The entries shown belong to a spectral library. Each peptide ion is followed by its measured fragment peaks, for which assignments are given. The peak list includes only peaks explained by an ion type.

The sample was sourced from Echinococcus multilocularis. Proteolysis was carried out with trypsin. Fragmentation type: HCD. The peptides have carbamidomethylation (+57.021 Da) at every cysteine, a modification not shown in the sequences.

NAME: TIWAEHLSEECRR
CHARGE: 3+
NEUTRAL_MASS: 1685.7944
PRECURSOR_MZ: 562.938
# Mass	I(rel)	assignment
158.095	3.71	y_1-NH3
159.092	33.76	immonium W
175.119	27.76	y_1
187.144	100.00	a_2
215.139	8.59	b_2
230.131	4.43	int WA-CO
246.131	4.32	y_3++
251.149	3.65	int HL
258.124	3.62	int WA
267.109	4.67	int EH
338.146	4.71	int AEH
475.226	4.03	y_7++
535.245	5.28	y_8-NH3++
543.760	15.20	y_8++
599.279	3.27	y_9-H2O++
599.773	4.14	y_9-NH3++
608.281	11.30	y_9++
635.286	3.65	y_10-NH3++
643.799	27.98	y_10++
728.331	9.25	y_11-NH3++
736.839	67.82	y_11++
819.341	9.09	y_6-NH3
932.426	5.69	y_7-NH3
//
Match probability: 0.99

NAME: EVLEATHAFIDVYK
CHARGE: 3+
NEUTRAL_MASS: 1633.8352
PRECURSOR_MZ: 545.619
# Mass	I(rel)	assignment
120.081	100.00	immonium F
129.103	65.82	y_1-H2O
130.086	39.97	y_1-NH3
136.076	84.03	immonium Y
147.113	64.50	y_1
173.093	9.04	int AT
201.123	94.63	a_2
209.105	10.61	int HA
211.106	12.26	b_2-H2O
215.139	33.13	int LE-CO
229.118	25.27	b_2
239.114	13.13	int TH
243.134	29.37	int LE
409.246	21.55	y_3
496.764	32.45	y_8++
524.275	18.80	y_4
582.806	13.48	y_10++
637.353	9.29	y_5
638.323	19.51	y_11-H2O++
647.327	12.36	y_11++
784.423	27.93	y_6
855.459	40.60	y_7
992.519	15.70	y_8
998.493	10.41	b_9
//
Match probability: 0.99